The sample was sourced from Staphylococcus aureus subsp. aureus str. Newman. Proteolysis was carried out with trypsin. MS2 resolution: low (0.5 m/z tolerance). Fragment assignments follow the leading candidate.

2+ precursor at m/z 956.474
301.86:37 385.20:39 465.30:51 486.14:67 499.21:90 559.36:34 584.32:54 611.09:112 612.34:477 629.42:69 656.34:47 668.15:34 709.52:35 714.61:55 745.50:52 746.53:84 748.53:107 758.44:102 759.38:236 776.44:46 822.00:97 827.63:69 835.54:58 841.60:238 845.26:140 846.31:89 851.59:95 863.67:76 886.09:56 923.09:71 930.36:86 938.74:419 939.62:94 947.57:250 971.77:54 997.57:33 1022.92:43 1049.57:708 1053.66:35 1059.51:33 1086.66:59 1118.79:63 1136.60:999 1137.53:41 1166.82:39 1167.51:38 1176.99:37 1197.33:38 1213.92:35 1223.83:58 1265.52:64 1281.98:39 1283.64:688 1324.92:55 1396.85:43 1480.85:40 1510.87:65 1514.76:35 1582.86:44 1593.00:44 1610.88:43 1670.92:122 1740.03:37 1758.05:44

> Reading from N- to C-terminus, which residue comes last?
K (lysine).

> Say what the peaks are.
465.30 y3+; 851.59 y7+; 1049.57 y9+; 1136.60 y10+; 1283.64 y11+; 1396.85 y12+; 1510.87 y13+; 1670.92 y14+; 629.42 b5+; 776.44 b6+; 863.67 b7+; 1610.88 b14+; 1758.05 b15+; 746.53 y6-H2O+; 1118.79 y10-H2O+; 385.20 b3-NH3+; 499.21 b4-NH3+; 612.34 b5-NH3+; 758.44 b6-H2O+; 759.38 b6-NH3+; 845.26 b7-H2O+; 1593.00 b14-H2O+; 1740.03 b15-H2O+; 748.53 a6+; 835.54 a7+; 1582.86 a14+; 947.57 p-H2O++; 846.31 b7-H2O+ 13C; 1137.53 y10+ 13C

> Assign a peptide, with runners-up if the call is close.
  QIC(cam)NLFSPTSGELYFK(+8) [0.99]

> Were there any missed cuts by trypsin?
Zero.

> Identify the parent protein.
ABC transporter, ATP-binding protein (NWMN_2353, A0A0H3KAB0), residues 47 to 62.

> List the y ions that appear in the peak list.
y3, y7, y9, y10, y11, y12, y13 and y14.

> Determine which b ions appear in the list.
b5, b6, b7, b14 and b15.